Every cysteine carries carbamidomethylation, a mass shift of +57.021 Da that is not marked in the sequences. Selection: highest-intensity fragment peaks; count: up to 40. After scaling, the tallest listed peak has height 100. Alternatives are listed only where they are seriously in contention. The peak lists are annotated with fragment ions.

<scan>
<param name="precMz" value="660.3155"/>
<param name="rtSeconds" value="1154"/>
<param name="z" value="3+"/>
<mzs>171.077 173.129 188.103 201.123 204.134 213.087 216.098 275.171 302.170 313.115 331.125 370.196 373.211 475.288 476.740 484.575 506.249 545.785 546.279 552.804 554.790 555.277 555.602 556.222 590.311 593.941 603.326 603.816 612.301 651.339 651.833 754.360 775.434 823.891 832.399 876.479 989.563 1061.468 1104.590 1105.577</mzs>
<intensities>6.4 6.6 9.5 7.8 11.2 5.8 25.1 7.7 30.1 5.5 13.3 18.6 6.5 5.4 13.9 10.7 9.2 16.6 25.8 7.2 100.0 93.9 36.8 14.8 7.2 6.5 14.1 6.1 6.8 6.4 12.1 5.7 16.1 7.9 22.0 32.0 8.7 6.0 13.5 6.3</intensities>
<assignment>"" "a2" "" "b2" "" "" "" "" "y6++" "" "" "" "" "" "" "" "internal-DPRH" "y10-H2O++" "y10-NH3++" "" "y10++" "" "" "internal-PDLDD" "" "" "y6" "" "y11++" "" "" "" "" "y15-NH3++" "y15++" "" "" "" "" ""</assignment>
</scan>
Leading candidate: LSDPDLDDPRHDTGRGGR [0.90]
Formula: C79H127N29O31 | Calculated monoisotopic mass: 1977.9253 Da | Mass error: -0.3 ppm | Intensity explained: 39% | Bonds covered: 5 of 17 | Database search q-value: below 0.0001 | Protein match: FHA domain-containing protein (FRAAL6520, Q0RBP1) | Protein positions: 346-363 | Species: Frankia alni | Order not shown by the fragments: L1-S2, P4-D7, P9-D12, T13-R18

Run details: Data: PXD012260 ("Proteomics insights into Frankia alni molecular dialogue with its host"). Sampled organism(s): Frankia alni ACN14a. Experimental condition: strain: ACN14a. Protease used: trypsin. What were the spectra measured on? Q Exactive.